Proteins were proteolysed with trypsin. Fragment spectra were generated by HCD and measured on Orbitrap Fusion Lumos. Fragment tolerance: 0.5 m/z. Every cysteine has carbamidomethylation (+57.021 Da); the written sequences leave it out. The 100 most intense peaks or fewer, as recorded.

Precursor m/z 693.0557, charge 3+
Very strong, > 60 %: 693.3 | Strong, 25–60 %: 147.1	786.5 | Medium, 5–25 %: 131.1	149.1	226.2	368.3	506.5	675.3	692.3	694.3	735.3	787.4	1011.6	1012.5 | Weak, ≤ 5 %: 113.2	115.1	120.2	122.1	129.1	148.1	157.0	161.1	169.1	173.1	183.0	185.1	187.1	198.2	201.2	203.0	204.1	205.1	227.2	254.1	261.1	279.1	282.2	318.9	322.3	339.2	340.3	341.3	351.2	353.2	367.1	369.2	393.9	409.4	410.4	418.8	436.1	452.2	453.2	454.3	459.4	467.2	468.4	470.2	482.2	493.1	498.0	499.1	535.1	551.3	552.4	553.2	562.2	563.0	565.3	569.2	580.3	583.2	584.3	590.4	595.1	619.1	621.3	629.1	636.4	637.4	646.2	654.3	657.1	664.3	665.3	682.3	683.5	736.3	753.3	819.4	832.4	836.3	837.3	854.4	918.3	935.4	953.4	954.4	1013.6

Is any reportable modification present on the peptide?
No modification to report.

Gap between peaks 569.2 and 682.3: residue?
A residue mass of 113.1, that of leucine or isoleucine (L/I), matches the observed gap of 113.1.

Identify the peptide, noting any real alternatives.
EAPSPSIATVLPQPVTTALGK, near certain, 99%

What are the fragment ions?
129.1	y1-H2O
147.1	y1
173.1	a2
183.0	b2-H2O
187.1	y2-NH3
201.2	b2
367.1	b4-H2O
393.9	y8(2+)
482.2	b5
506.5	y10(2+)
551.3	b6-H2O
552.4	b6-H2O+i
569.2	b6
590.4	y6
664.3	b7-H2O
682.3	b7
753.3	b8
786.5	y8
787.4	y8+i
854.4	b9
953.4	b10
954.4	b10+i
1011.6	y10
1012.5	y10+i

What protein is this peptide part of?
Protein NEDD1 (Nedd1, P33215), residues 343 to 363.

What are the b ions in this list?
b2, b5, b6, b7, b8, b9 and b10.